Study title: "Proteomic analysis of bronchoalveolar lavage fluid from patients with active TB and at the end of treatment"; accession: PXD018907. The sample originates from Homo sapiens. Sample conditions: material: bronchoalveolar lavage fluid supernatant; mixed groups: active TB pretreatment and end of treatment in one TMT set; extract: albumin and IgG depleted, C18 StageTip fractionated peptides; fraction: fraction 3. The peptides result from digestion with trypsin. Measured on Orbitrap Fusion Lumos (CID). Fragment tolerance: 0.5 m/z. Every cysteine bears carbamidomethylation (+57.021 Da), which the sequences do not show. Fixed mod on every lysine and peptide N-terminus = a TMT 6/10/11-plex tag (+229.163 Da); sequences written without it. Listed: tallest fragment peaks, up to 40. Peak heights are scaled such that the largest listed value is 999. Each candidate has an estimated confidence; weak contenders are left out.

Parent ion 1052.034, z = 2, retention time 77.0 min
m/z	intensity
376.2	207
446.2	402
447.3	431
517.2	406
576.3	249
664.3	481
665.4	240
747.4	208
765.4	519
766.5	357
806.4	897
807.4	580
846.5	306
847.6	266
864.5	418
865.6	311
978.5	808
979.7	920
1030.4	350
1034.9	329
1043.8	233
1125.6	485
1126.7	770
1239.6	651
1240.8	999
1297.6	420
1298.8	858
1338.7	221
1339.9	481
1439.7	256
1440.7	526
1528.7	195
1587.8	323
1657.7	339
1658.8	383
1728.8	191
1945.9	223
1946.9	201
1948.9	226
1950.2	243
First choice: SEAFTVNFGDTEEAK (confidence 0.99)
Elemental formula: C87[13C]8H145N19[15N]2O32
Share of listed intensity explained: 53%
Cleavages seen: 11 of 14
Protein: Alpha-1-antitrypsin (SERPINA1, P01009)
Species: Homo sapiens
Neutral mass: 2102.053 Da
Annotation: {"376.2": "y1", "446.2": "b2", "447.3": "y2", "517.2": "b3", "576.3": "y3", "664.3": "b4", "665.4": "b4 iso1", "747.4": "b5-H2O", "765.4": "b5", "806.4": "y5", "807.4": "y5 iso1", "846.5": "b6-H2O", "864.5": "b6", "978.5": "y7", "1125.6": "y8", "1239.6": "y9", "1297.6": "b10", "1338.7": "y10", "1439.7": "y11", "1657.7": "y13", "1658.8": "y13 iso1"}